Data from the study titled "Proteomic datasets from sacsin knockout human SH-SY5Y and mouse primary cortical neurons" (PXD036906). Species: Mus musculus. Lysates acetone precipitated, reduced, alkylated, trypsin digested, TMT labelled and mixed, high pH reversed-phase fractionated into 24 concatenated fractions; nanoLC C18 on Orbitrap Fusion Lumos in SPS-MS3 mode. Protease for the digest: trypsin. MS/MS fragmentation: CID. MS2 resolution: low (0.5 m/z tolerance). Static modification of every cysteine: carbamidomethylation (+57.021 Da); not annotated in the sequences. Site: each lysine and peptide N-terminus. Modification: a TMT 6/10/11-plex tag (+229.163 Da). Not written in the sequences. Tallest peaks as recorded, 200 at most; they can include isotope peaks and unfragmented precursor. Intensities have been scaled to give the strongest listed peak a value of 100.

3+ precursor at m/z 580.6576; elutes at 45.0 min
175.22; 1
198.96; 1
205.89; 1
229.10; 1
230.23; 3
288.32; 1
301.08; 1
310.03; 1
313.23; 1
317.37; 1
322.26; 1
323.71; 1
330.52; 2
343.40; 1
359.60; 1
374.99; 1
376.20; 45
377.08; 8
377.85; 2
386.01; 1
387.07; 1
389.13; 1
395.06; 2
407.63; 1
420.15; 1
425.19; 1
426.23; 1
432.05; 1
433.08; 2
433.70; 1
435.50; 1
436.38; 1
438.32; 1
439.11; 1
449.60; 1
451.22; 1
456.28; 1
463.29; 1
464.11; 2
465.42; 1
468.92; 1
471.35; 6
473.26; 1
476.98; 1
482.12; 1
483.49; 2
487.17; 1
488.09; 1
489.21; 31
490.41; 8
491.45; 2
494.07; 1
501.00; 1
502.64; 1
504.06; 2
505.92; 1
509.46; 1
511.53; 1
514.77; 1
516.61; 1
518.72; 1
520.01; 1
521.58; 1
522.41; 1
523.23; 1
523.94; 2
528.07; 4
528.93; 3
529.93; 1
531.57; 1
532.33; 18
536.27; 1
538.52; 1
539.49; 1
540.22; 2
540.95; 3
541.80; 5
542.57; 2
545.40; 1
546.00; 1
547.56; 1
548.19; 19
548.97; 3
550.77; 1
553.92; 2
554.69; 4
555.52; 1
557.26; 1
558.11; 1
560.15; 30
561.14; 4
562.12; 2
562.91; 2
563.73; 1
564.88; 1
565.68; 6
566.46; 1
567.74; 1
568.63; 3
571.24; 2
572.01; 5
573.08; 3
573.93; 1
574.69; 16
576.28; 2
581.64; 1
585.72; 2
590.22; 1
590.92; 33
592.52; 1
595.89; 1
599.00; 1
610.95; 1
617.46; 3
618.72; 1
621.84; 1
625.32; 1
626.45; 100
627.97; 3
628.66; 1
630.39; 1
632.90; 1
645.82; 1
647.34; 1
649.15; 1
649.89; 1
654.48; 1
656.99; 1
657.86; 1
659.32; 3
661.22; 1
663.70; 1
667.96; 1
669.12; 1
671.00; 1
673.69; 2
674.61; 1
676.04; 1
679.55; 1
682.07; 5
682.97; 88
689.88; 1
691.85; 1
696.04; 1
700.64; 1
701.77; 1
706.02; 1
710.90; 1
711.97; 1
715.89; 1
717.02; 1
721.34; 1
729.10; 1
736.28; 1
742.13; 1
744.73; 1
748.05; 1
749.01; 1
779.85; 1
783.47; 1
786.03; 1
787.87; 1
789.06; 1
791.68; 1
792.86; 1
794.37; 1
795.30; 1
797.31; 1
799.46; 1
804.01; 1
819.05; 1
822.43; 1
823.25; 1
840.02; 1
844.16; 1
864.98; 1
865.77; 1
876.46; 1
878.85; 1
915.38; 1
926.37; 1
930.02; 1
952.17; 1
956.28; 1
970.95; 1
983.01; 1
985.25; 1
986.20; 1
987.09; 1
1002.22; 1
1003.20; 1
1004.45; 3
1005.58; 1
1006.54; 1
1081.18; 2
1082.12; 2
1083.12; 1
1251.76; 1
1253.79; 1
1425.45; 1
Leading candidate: AYTNGESEVAIK [99%]
PTMs: only the fixed ones | Precursor error: +0.1 ppm | Explained intensity: 66% | Cleavages seen: 5 of 11 | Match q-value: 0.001 | Protein match: Sodium/potassium/calcium exchanger 3 (Slc24a3, Q99PD7) | Organism: Mus musculus | Stretches of unproven order: A1-G5, E6-E8
Marked peaks: 376.20 y1, 377.08 y1 isotope, 489.21 y2, 532.33 b8-H2O^2+, 548.19 b3-NH3, 560.15 y3, 561.14 y3 isotope, 574.69 precursor-H2O^3+, 590.92 b9^2+, 626.45 b10^2+, 659.32 y4, 673.69 b11-H2O^2+, 682.97 b11^2+, 1004.45 y7, 1005.58 y7 isotope